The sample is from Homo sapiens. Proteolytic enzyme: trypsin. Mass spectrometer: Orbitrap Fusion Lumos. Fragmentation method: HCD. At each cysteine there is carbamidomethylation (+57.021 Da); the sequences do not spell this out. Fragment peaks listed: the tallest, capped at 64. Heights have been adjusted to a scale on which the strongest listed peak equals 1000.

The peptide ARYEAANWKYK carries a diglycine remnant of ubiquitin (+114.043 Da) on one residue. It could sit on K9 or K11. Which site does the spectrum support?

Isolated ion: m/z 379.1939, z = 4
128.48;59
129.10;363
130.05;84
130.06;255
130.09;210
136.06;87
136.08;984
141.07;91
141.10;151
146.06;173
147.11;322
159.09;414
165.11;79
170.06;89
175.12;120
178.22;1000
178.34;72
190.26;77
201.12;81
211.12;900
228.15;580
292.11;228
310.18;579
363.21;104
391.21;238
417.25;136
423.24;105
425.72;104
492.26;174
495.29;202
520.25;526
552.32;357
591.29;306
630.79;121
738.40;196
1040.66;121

The ions y1 at 147.11 and y2 at 310.18 fit K9 and not K11. K9 is the modified position, so the peptide reads ARYEAANWK[GG]YK.

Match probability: 0.99
Ions assigned: 129.10: y1-H2O; 130.09: y1-NH3; 136.08: imm Y; 147.11: y1; 159.09: imm W; 211.12: b2-NH3; 228.15: b2; 310.18: y2; 363.21: a3; 391.21: b3; 492.26: a4; 520.25: b4; 552.32: y3; 591.29: b5; 738.40: y4